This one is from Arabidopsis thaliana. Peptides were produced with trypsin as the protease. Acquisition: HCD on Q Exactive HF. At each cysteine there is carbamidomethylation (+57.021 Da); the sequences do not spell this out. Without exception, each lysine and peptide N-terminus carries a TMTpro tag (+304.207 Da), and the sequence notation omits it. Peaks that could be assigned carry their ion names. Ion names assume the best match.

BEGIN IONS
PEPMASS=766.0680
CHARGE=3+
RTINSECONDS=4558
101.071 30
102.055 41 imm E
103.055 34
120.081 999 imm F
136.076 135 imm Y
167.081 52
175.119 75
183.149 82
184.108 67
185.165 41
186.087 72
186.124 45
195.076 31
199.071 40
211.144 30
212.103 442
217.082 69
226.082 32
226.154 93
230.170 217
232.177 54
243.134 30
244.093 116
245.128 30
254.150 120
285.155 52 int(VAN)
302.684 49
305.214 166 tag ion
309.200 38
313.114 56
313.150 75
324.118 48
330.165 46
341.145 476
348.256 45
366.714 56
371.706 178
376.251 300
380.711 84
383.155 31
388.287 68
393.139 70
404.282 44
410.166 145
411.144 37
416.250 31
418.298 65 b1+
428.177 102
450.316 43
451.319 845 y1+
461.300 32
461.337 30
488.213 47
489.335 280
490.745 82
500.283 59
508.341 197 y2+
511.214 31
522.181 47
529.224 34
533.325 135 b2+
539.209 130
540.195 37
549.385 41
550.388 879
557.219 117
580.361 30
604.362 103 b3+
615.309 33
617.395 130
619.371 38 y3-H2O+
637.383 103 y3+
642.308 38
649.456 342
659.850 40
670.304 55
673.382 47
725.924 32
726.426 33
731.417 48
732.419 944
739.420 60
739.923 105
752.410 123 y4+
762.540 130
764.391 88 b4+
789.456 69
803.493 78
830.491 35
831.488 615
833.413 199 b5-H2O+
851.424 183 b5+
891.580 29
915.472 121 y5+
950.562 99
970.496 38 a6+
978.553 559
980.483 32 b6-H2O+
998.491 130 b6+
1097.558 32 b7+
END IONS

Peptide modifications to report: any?
No, there is none to report.

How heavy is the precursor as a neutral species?
It comes to 2295.182 Da, via (m/z − 1.00728) × 3.

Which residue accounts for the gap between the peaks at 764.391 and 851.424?
The gap is 87.033, which matches serine (S), residue mass 87.032.

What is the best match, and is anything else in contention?
LDACSFVANVYDEGK
Match confidence: 99%

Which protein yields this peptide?
Tripeptidyl-peptidase 2 (TPP2, F4JVN6), residues 347 to 361 (other genes whose proteins hold it: 3).

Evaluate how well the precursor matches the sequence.
The theoretical value, m/z 766.0640, yields a relative error of +5.2 ppm.